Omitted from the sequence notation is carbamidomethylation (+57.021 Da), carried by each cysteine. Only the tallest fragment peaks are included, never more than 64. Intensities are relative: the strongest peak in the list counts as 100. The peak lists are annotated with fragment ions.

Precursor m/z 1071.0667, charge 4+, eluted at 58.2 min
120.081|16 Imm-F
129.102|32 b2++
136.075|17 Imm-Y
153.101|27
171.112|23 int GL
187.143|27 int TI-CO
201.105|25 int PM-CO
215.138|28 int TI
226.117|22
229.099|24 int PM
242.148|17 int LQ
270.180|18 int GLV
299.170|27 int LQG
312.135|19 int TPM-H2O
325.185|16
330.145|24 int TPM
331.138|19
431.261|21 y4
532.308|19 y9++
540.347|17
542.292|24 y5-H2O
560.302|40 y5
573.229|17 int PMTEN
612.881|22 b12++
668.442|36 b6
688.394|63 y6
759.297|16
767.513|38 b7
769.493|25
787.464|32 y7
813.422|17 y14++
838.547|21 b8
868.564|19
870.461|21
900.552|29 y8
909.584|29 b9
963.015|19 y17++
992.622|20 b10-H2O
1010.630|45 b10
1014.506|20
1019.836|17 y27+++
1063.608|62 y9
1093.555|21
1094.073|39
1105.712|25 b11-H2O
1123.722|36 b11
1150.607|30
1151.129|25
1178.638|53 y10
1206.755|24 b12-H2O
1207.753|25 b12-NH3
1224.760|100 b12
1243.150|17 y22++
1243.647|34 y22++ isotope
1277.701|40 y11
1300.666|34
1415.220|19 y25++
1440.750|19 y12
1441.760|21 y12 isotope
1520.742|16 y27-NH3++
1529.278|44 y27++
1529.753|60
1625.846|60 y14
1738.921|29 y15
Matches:
1) KKLQGLVAATITPMTENGEINFSVIGQYVDYLVKEQGVK	0.99
PTMs: none | Chemical formula: C193H314N48O59S | Calculated monoisotopic mass: 4280.2766 Da | Share of listed intensity explained: 78% | Cleavages seen: 22 of 38 | From protein: N-acetylneuraminate lyase (NPL, Q9BXD5) | Protein positions: 6-44 | Species: Homo sapiens | Observed mass: 4280.238 Da | Residues whose order the peaks leave open: L3-L6, P13-M14, T15-N17, G18-F22, S23-V24, G26-Q27, Q36-K39

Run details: The analysed material came from Homo sapiens. Digestion enzyme: trypsin. Fragmentation technique: HCD.